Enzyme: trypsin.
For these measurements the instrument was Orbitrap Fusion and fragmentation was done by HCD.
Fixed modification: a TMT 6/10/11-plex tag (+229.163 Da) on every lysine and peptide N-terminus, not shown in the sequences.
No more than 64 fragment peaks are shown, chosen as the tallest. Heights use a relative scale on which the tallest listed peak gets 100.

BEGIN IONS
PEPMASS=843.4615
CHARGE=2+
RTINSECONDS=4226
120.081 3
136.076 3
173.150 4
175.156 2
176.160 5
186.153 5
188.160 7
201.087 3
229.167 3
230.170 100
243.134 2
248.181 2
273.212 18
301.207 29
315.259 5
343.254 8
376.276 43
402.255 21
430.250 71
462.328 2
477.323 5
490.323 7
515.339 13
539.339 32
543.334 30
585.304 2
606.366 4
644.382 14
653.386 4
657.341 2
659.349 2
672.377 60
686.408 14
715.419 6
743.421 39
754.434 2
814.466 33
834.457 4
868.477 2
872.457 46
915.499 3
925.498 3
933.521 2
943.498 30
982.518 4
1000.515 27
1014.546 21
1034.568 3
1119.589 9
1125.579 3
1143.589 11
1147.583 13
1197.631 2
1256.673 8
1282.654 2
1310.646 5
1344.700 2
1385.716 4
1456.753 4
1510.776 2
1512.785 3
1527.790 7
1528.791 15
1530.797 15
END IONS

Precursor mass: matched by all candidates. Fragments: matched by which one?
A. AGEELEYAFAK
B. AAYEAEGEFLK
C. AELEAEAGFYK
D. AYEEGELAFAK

C, i.e. AELEAEAGFYK.

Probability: 0.99
Fragment matches: 120.081 F immonium; 136.076 Y immonium; 201.087 EA internal; 230.170 whole tag; 243.134 EL internal; 273.212 a1; 301.207 b1; 376.276 y1; 402.255 a2; 430.250 b2; 515.339 a3; 539.339 y2; 543.334 b3; 644.382 a4; 672.377 b4; 686.408 y3; 715.419 a5; 743.421 b5; 814.466 y5; 834.457 parent-H2O^2; 872.457 b6; 915.499 a7; 943.498 b7; 1000.515 b8; 1014.546 y7; 1119.589 a9; 1125.579 y8-H2O; 1143.589 y8; 1147.583 b9; 1256.673 y9; 1282.654 a10; 1310.646 b10; 1385.716 y10
Apparently also in the isolation window: LFYTNNVETK [z=2] - 477.323 y2; 490.323 b2; 606.366 y3; 653.386 b3; 754.434 b4; 868.477 b5; 933.521 y6; 982.518 b6; 1034.568 y7; 1197.631 y8; 1344.700 y9